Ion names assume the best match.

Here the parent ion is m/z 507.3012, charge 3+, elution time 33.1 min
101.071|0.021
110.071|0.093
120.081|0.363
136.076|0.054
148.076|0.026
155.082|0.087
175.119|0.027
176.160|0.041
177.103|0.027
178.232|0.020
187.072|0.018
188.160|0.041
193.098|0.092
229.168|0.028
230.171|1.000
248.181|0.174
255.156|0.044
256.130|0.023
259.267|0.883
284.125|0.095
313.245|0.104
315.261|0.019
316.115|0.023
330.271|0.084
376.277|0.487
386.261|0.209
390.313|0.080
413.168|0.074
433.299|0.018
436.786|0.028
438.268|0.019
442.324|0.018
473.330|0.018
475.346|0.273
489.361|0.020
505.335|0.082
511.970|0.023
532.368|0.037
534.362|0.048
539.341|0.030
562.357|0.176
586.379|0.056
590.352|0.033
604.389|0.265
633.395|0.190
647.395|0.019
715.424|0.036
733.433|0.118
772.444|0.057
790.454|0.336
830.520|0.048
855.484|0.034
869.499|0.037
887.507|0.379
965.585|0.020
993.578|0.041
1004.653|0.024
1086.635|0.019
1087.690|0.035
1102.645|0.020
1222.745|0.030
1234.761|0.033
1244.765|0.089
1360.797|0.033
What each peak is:
376.277,y1 +K[+229.1629]
475.346,y2 +V
604.389,y3 +E
733.433,y4 +E
790.454,y5 +G
887.507,y6 +P
1244.765,y7 +K[+229.1629]
633.395,b4
586.379,y3-H2O
715.424,y4-H2O
772.444,y5-H2O
869.499,y6-H2O
101.071,a2
284.125,int(PGE)
316.115,int(GEE)
413.168,int(PGEE)
562.357,int(GFK[+229.1629])
120.081,imm. F
230.171,tag ion
Suggested sequence: AGFK[+229.1629]PGEEVK[+229.1629], 0.99
PTMs: a TMT 6/10/11-plex tag on K4 and a TMT 6/10/11-plex tag on K10
Molecular formula: C64[13C]8H116N14[15N]2O19
Monoisotopic mass: 1518.8812 Da
Mass error: +0.4 ppm
Protein: Enolase (eno, P37869)
Taxon: Bacillus subtilis
Stretches of unproven order: A1-F3

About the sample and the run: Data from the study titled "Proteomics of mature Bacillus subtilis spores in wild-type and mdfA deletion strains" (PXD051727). The sample material stems from Bacillus subtilis PY79. Experimental condition: strain: PY79; material: mature spores; extract: high pH reversed-phase peptide fraction; fraction: 4. Protease: trypsin. The data come from Orbitrap Fusion.